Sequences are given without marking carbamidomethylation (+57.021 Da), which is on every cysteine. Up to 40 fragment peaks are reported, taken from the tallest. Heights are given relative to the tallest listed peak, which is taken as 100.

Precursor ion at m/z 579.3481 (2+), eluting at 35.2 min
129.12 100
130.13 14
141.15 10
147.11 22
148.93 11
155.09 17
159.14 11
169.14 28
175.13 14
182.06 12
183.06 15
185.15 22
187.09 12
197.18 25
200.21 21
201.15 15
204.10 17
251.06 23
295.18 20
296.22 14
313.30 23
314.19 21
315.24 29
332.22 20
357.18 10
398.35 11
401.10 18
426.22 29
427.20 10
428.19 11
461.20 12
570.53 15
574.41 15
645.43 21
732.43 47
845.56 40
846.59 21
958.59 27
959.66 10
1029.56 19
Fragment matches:
- 147.11: y1 +K
- 204.10: y2 +G
- 332.22: y3 +Q
- 461.20: y4 +E
- 574.41: y5 +L
- 645.43: y6 +A
- 732.43: y7 +S
- 845.56: y8 +L
- 958.59: y9 +I
- 1029.56: y10 +A
- 200.21: b2 +KA
- 313.30: b3 +I
- 426.22: b4 +L
- 129.12: y1-H2O
- 187.09: y2-NH3
- 315.24: y3-NH3
- 183.06: b2-NH3
- 295.18: b3-H2O
- 398.35: a4
- 570.53: p-H2O++
- 427.20: b4 13C
- 846.59: y8 13C
- 959.66: y9 13C
Possible peptides: {"KAILSALEQGK": 0.99}
Modified residues: none
Intensity explained: 67%
Bonds covered: 10 of 10
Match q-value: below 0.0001
Protein's organism: Mycolicibacterium smegmatis
Precursor neutral mass: 1156.682 Da
Stretches of unproven order: none

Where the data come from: Species: Mycolicibacterium smegmatis. Sample details: material: whole cells; medium: Middlebrook 7H9; time: mid-exponential phase (OD600 0.8); genotype: wild type. Proteolytic enzyme: trypsin. Spectra were acquired on Orbitrap Fusion. Fragment tolerance: 0.5 m/z.